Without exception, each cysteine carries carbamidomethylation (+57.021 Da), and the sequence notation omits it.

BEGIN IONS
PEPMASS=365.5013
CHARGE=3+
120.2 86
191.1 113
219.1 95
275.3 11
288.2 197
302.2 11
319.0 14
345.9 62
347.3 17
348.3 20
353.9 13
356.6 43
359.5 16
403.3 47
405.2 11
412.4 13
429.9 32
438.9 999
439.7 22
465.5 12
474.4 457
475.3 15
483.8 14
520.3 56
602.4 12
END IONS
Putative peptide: FAADDYHQK, very strong, 99%
Modified residues: none
Monoisotopic mass: 1093.4829 Da
Share of listed intensity explained: 90%
Bond coverage: 5 of 8
Measured neutral mass: 1093.482 Da
Matched peaks: 120.2 = immonium F | 191.1 = a2 | 219.1 = b2 | 288.2 = y4(2+) | 345.9 = y5(2+) | 403.3 = y6(2+) | 429.9 = y7-H2O(2+) | 438.9 = y7(2+) | 474.4 = y8(2+) | 520.3 = b5

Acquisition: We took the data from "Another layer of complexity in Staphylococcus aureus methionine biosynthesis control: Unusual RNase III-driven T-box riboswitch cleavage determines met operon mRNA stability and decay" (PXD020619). Origin (species): Staphylococcus aureus subsp. aureus str. Newman. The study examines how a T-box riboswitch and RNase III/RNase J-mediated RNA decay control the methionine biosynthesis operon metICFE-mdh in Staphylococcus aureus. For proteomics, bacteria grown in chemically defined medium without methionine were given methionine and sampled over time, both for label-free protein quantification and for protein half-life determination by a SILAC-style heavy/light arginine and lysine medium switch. Sample conditions: strain: Newman; material: cells; medium: chemically defined medium without methionine; treatment: methionine addition after methionine deprivation; dose: 10 mM methionine. The protein sample was treated with trypsin for digestion. Fragments were measured at unit resolution, so match them within 0.5 m/z.